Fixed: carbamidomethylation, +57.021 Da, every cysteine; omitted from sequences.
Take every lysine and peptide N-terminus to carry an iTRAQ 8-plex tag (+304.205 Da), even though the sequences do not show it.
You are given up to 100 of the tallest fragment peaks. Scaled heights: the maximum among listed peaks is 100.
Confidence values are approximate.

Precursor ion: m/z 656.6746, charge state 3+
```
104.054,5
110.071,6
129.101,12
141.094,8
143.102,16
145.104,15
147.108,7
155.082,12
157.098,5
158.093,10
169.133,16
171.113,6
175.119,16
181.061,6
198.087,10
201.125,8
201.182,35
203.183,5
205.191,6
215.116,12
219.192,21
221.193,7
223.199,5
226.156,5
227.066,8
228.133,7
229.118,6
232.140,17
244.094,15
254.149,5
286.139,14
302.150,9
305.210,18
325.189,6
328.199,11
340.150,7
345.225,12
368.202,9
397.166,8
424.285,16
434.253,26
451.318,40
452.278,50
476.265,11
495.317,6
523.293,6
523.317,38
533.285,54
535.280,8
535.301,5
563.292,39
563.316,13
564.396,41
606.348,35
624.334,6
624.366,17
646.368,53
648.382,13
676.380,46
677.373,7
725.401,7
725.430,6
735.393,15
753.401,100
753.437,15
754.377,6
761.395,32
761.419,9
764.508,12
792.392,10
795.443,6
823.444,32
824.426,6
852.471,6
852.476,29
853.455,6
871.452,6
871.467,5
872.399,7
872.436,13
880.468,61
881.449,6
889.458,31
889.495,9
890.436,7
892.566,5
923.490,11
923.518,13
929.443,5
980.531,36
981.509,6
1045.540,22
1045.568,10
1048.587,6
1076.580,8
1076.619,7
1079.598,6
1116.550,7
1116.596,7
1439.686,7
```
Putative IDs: {"FATEVAGVQDLGMLGR": 0.99}
Modified residues: only the fixed ones | Monoisotopic mass: 1967.0453 Da | Mass error: -22.0 ppm | Intensity explained: 50% | Bonds covered: 15 of 15 | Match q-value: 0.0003
Peak annotations:
104.054: immonium M
129.101: int(GV-CO)
157.098: int(GV)
158.093: y(1)-NH3
171.113: int(VA)
175.119: y(1)
201.125: int(EV-CO)
215.116: y(2)-NH3
228.133: int(VQ)
229.118: int(EV)
232.140: y(2)
244.094: int(QD)
286.139: int(DLG)
302.150: int(LGM)
305.210: intact tag
328.199: y(3)-NH3
345.225: y(3)
424.285: a(1)
452.278: b(1)
476.265: y(4)
495.317: a(2)
523.317: b(2)
533.285: y(5)
606.348: b(3)-H2O
624.366: b(3)
646.368: y(6)
735.393: b(4)-H2O
753.401: b(4)
761.395: y(7)
852.476: b(5)
871.452: y(8)-H2O
872.436: y(8)-NH3
889.458: y(8)
923.518: b(6)
980.531: b(7)
1045.540: y(10)
1079.598: b(8)
1116.596: y(11)

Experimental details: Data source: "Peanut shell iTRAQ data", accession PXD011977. Species of origin: Arachis hypogaea. Sample details: run type: fraction series; material: shell; extract: high-pH reversed-phase peptide fraction; itraq channels: mixed treatment conditions. The digest was prepared with trypsin. Mass spectrometer: TripleTOF 5600.